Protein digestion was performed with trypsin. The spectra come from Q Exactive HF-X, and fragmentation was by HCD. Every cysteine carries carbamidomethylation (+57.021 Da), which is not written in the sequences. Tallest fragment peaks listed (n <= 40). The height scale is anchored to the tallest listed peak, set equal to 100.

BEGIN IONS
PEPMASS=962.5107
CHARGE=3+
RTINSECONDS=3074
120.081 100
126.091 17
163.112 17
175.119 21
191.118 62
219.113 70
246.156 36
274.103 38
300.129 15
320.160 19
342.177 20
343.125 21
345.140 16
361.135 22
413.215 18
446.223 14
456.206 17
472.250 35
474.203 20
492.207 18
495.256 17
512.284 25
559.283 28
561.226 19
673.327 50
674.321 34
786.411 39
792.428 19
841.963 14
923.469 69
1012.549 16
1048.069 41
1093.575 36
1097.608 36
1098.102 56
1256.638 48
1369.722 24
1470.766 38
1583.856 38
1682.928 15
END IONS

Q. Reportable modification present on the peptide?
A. Yes. The peptide carries the following: acetylation on K18.

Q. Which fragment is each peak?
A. F immonium 120.081 | K(ac)-NH3 immonium 126.091 | y1 175.119 | a2 191.118 | b2 219.113 | y2 246.156 | internal TGD 274.103 | internal ANN 300.129 | b3 320.160 | internal NNL 342.177 | internal ATGD 345.140 | internal TGDS 361.135 | internal ANNL 413.215 | y4 472.250 | b5-H2O 474.203 | b5 492.207 | y5 559.283 | b6-H2O 561.226 | y6 673.327 | b7-H2O 674.321 | y7 786.411 | y13++ 792.428 | y14++ 841.963 | y8 923.469 | y17++ 1012.549 | y18++ 1048.069 | y9 1093.575 | y19++ 1097.608 | b20-H2O++ 1098.102 | y10 1256.638 | y11 1369.722 | y12 1470.766 | y13 1583.856 | y14 1682.928

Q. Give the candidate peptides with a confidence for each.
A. FATGDSIVANNLVLTLYK(+42.01)HINSPEAR, high, 99%

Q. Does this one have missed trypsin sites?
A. None present.

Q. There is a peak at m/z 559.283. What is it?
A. m/z 559.283 is identified as y5, representing the last 5 residues (SPEAR), charge 1+.